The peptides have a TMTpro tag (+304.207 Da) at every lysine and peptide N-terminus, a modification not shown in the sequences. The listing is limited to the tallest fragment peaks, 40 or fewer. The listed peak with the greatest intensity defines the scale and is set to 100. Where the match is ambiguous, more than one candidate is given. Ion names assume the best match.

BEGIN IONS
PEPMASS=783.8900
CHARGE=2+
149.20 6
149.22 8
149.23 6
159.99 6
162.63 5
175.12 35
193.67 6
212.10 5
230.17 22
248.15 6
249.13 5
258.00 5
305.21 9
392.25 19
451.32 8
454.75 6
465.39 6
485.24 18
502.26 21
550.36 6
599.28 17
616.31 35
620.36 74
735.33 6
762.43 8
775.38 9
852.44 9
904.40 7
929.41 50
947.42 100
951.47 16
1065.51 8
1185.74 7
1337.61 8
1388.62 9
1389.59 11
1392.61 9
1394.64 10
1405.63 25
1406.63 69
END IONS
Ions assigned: 175.12 -> y1, 305.21 -> tag ion, 392.25 -> b1, 485.24 -> y4-17, 502.26 -> y4, 599.28 -> y5-17, 616.31 -> y5, 620.36 -> b3, 775.38 -> precursor-17^2+, 929.41 -> y7-18, 947.42 -> y7, 951.47 -> b5, 1065.51 -> b6
Match: SLDW(ox)ENPTER
Probability correct: 75%
Alternatives: none in contention

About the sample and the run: The material is from Mus musculus. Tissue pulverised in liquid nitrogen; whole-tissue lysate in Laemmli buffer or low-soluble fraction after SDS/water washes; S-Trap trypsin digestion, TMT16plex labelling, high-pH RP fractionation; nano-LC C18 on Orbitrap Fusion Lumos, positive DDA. Experimental condition: strain: C57BL/6J; genotype: wild type; mixed in run: ages 6, 15, 24 and 30 months. Protease for the digest: trypsin. Tandem mass spectra were obtained on Orbitrap Fusion Lumos.